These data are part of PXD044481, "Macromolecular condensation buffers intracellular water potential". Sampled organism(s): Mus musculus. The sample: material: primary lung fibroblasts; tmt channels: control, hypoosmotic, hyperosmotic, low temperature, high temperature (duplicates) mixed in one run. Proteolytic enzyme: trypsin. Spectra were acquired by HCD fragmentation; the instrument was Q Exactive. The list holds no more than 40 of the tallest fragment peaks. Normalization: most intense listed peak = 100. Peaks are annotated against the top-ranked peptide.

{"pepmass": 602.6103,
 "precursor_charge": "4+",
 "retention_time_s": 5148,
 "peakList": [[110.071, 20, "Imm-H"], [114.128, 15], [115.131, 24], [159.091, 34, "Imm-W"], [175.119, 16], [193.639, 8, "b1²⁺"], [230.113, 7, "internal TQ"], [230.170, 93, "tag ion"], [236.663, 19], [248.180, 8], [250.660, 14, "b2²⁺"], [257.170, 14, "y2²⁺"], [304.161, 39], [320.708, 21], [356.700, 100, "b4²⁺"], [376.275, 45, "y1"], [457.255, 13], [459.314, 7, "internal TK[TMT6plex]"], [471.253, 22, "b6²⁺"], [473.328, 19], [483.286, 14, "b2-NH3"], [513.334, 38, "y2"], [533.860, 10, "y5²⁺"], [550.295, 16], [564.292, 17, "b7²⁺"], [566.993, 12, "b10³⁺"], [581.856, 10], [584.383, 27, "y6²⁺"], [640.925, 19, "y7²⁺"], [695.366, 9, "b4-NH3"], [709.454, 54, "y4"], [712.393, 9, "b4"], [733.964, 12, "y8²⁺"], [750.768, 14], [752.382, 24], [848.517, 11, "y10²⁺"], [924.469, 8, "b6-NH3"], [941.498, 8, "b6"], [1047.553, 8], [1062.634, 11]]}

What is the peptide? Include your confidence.
[TMT6plex]-RNPDTQWITK[TMT6plex]PVHK[TMT6plex] (secure, 99%)

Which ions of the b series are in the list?
b1, b2, b4, b6, b7 and b10.